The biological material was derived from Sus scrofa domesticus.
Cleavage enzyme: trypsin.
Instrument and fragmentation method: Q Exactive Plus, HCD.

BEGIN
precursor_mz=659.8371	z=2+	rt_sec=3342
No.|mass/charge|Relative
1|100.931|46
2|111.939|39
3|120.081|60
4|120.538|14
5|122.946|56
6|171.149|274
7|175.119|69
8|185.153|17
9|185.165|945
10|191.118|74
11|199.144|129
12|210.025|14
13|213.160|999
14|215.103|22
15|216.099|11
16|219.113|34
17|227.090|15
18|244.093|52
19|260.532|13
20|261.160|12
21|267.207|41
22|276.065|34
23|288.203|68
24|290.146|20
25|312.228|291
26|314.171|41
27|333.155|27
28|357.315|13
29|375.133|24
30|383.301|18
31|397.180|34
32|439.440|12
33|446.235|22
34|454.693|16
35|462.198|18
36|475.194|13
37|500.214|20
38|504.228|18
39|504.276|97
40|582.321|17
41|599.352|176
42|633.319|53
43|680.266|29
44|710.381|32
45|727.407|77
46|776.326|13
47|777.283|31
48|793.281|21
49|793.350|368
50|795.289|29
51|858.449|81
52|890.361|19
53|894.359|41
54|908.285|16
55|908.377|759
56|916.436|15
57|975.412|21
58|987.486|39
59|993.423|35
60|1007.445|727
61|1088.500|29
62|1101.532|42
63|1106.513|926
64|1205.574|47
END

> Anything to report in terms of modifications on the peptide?
Yes, the peptide is modified: carbamidomethylation on C6.

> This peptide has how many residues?
Residue count: 11.

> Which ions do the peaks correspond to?
y2 = 288.20 | y4 = 504.28 | y5 = 633.32 | y6 = 793.35 | y6²⁺ = 397.18 | y7 = 908.38 | y7²⁺ = 454.69 | y8 = 1007.45 | y8²⁺ = 504.23 | y9 = 1106.51 | y10 = 1205.57 | b2 = 213.16 | b3 = 312.23 | y6-NH3 = 776.33 | y7-H2O = 890.36 | y9-H2O = 1088.50 | a2 = 185.17 | VV-CO internal = 171.15 | VV internal = 199.14 | VD internal = 215.10 | DC[+57.0215] internal = 276.07 | VVD internal = 314.17 | VDC[+57.0215] internal = 375.13

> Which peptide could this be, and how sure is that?
LVVVDC[+57.0215]ESERL, 0.99

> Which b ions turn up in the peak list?
b2 and b3.